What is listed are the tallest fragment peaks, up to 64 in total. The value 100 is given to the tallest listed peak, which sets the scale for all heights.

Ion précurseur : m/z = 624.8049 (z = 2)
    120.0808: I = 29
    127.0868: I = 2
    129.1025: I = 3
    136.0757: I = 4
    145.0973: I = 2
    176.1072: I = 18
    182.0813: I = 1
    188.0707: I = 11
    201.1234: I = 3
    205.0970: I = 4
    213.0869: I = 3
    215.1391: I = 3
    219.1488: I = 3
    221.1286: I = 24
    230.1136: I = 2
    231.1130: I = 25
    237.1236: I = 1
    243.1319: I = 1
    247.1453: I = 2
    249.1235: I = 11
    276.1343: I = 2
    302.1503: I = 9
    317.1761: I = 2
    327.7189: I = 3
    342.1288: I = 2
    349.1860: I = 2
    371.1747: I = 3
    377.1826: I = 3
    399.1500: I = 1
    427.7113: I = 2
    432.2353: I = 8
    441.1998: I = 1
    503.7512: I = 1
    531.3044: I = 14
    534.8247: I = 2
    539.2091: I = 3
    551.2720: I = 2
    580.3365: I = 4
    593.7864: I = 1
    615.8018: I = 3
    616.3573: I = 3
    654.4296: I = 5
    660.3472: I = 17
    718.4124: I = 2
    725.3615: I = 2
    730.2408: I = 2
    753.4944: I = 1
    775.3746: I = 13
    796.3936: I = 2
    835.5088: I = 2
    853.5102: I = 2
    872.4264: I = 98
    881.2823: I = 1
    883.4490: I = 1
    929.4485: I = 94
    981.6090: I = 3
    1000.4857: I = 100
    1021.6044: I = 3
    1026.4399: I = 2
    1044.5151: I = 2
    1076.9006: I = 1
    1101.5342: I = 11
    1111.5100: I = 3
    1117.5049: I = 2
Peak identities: y1 = 205.0970, y2 = 276.1343, y3 = 432.2353, y4 = 531.3044, y5 = 660.3472, y6 = 775.3746, y7 = 872.4264, y8 = 929.4485, y9 = 1000.4857, y10 = 1101.5342, y10^2+ = 551.2720, b2 = 249.1235, b4 = 377.1826, b10 = 1044.5151, y7-18^2+ = 427.7113, b2-18 = 231.1130, b3-18 = 302.1503, a2 = 221.1286, a4 = 349.1860, precursor-18^2+ = 615.8018, int(PD) = 213.0869, int(TAG) = 230.1136, int(PDE) = 342.1288, int(GPDE) = 399.1500, int(PDEV) = 441.1998, immonium F = 120.0808
Sequence: FTAGPDEVRAW
Confidence in the match: secure
PTMs: none; Mass error: +1.4 ppm; Bond coverage: 10 of 10; Taxon: Homo sapiens; Observed mass: 1247.595 Da; Residues the ladder does not order: none

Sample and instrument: The biological material was derived from Homo sapiens. Prep note: protease digestion skipped. The experiment used Orbitrap Ascend as its mass spectrometer.